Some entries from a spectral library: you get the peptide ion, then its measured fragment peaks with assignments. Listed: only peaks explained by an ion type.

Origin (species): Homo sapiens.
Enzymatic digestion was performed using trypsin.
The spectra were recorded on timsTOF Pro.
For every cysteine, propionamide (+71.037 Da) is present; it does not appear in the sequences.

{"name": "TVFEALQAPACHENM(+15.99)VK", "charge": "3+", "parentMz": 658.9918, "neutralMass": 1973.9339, "mz_array": [348.156, 348.191, 477.236, 648.797, 649.287, 947.404, 1051.495, 1098.475, 1115.494, 1186.535, 1314.591, 1427.680, 1498.715, 1563.749, 1609.747, 1627.755, 1710.824, 1774.826], "intensity_array": [23, 5, 5, 8, 15, 4, 7, 4, 21, 50, 16, 25, 47, 8, 12, 25, 14, 100], "ann": ["internal FEA", "b3", "b4", "y11-H2O(2+)", "y11-NH3(2+)", "y7", "y9-CH4SO", "y9-NH3", "y9", "y10", "y11", "y12", "y13", "y14-CH4SO", "y14-H2O", "y14", "y15-CH4SO", "y15"]}
Probability: 0.99

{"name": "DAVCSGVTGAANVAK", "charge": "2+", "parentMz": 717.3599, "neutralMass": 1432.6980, "mz_array": [418.175, 431.264, 432.194, 460.187, 478.760, 573.338, 586.235, 604.241, 630.357, 731.404, 830.474, 887.495, 956.509, 974.526, 1130.569, 1148.573], "intensity_array": [6, 11, 16, 8, 5, 7, 5, 12, 53, 100, 23, 69, 5, 85, 14, 94], "ann": ["internal VCSG", "y4", "a4", "b4", "y11-H2O(2+)", "y6", "b6-H2O", "b6", "y7", "y8", "y9", "y10", "y11-H2O", "y11", "y12-H2O", "y12"]}
Probability: 0.99